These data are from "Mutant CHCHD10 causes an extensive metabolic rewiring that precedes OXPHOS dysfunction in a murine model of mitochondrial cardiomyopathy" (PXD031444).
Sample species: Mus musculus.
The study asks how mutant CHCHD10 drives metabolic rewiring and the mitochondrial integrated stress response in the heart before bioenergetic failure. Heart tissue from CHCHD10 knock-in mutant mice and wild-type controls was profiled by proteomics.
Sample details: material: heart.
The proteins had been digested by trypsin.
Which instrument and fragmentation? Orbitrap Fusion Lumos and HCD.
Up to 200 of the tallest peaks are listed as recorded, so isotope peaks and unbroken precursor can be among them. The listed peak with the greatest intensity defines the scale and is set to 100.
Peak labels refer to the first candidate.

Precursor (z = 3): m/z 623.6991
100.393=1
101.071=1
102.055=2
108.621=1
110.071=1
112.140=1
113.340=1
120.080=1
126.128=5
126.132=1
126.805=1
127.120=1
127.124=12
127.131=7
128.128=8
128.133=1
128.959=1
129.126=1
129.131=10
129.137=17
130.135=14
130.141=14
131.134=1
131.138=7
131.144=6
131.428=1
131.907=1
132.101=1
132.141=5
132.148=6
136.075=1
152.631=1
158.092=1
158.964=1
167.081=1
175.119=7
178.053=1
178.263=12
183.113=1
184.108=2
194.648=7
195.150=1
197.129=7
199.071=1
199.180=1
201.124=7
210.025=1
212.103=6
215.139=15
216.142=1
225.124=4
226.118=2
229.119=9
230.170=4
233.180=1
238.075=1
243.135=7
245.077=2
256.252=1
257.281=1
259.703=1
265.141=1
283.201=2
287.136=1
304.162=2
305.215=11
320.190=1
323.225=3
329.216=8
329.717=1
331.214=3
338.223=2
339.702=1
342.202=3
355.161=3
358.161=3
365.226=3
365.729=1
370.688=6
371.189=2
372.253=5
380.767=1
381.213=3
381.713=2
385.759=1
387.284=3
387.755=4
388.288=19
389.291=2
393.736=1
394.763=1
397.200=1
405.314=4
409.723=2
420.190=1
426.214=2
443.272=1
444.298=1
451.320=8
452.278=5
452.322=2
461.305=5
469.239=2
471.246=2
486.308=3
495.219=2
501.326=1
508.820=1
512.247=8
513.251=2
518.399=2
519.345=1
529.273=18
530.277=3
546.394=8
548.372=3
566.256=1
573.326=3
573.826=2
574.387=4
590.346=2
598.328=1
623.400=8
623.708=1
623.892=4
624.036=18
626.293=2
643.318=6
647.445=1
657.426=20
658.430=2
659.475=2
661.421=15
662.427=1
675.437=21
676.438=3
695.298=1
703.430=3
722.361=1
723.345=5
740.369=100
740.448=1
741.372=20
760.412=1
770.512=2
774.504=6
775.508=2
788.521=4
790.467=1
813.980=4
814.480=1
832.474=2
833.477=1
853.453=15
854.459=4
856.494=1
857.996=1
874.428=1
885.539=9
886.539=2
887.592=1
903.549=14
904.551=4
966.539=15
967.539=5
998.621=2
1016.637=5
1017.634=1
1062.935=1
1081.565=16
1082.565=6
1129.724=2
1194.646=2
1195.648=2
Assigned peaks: 740.369 (y6), 675.437 (b3), 741.372 (y6 13C), 657.426 (b3-H2O), 529.273 (y4), 129.137 (reporter ion), 1081.565 (y9), 661.421 (internal K(+304.21)ID), 215.139 (a2), 966.539 (y8), 853.453 (y7), 903.549 (b5), 130.135 (reporter ion), 130.141 (reporter ion), 127.124 (reporter ion), 305.215 (tag ion), 129.131 (reporter ion), 229.119 (internal ID), 885.539 (b5-H2O), 546.394 (internal LK(+304.21)), 128.128 (reporter ion), 329.216 (b3-H2O²⁺), 512.247 (y4-NH3), 243.135 (b2), 131.138 (reporter ion), 201.124 (internal ID-CO), 175.119 (y1), 127.131 (reporter ion), 132.148 (reporter ion), 774.504 (internal LK(+304.21)ID), 212.103 (internal PN), 370.688 (y6²⁺), 1082.565 (y9 13C), 643.318 (y5), 131.144 (reporter ion), 132.141 (reporter ion), 126.128 (reporter ion), 967.539 (y8 13C), 723.345 (y6-NH3), 452.278 (b5²⁺), 1016.637 (b6), 854.459 (y7 13C), 788.521 (b4), 904.551 (b5 13C), 225.124 (b2-H2O), 813.980 (y11²⁺), 530.277 (y4 13C), 342.202 (internal IDI), 355.161 (internal PQE), 676.438 (b3 13C), 1194.646 (y10), 998.621 (b6-H2O), 1195.648 (y10 13C), 226.118 (internal PQ), 658.430 (b3-H2O 13C), 626.293 (y5-NH3), 102.055 (a1), 775.508 (internal LK(+304.21)ID 13C), 184.108 (internal PN-CO), 770.512 (b4-H2O), 1129.724 (b7), 338.223 (b3²⁺), 886.539 (b5-H2O 13C), 659.475 (internal LK(+304.21)I), 518.399 (internal LK(+304.21)-CO), 371.189 (y6²⁺ 13C), 304.162 (y2), 513.251 (y4-NH3 13C), 265.141 (y4²⁺), 128.133 (reporter ion), 566.256 (internal PNPQE), 508.820 (b6²⁺), 1017.634 (b6 13C), 662.427 (internal K(+304.21)ID 13C), 647.445 (a3), 394.763 (b4²⁺), 814.480 (y11²⁺ 13C), 443.272 (b5-H2O²⁺), 101.071 (imm. Q), 126.132 (reporter ion), 722.361 (y6-H2O), 329.717 (b3-H2O²⁺ 13C), 216.142 (a2 13C), 127.120 (reporter ion), 287.136 (y2-NH3), 158.092 (y1-NH3), 385.759 (b4-H2O²⁺), 129.126 (reporter ion), 131.134 (reporter ion)
Peptide call: ELK(+304.21)IDIIPNPQER (confident)
Theoretical neutral mass: 1868.0692 Da
From protein: Heat shock protein HSP 90-beta (Hsp90ab1, P11499)
Protein positions: 70-82
Organism: Mus musculus
Precursor neutral mass: 1868.075 Da